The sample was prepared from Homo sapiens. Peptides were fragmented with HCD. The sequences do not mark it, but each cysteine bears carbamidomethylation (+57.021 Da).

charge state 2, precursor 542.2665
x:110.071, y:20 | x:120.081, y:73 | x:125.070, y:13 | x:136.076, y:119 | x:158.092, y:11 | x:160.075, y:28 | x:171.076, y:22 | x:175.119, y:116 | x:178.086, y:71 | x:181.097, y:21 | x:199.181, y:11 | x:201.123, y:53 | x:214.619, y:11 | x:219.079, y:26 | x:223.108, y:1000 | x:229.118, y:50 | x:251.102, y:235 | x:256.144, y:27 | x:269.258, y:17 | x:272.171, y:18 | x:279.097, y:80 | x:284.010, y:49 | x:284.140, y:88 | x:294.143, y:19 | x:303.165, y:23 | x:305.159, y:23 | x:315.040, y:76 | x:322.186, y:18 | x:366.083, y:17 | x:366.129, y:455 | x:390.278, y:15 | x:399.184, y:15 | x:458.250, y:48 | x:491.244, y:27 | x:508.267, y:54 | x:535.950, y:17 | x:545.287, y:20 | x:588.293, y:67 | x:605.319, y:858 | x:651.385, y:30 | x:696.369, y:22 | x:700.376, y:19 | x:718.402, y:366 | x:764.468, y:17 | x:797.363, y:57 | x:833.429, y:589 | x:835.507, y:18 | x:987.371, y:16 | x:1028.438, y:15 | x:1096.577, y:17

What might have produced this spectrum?
1. SYDLPWFR - 99%

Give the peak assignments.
{"120.081": "imm(F)", "136.076": "imm(Y)", "158.092": "y1-NH3", "175.119": "y1", "201.123": "int. DL-CO", "223.108": "a2", "229.118": "int. DL", "251.102": "b2", "256.144": "int. PW-CO", "279.097": "int. YD", "284.140": "int. PW", "303.165": "y4^2+", "305.159": "y2-NH3", "322.186": "y2", "366.129": "b3", "491.244": "y3-NH3", "508.267": "y3", "588.293": "y4-NH3", "605.319": "y4", "718.402": "y5", "833.429": "y6"}

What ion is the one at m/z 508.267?
What appears at m/z 508.267 is y3, namely the last 3 residues (WFR), charge 1+.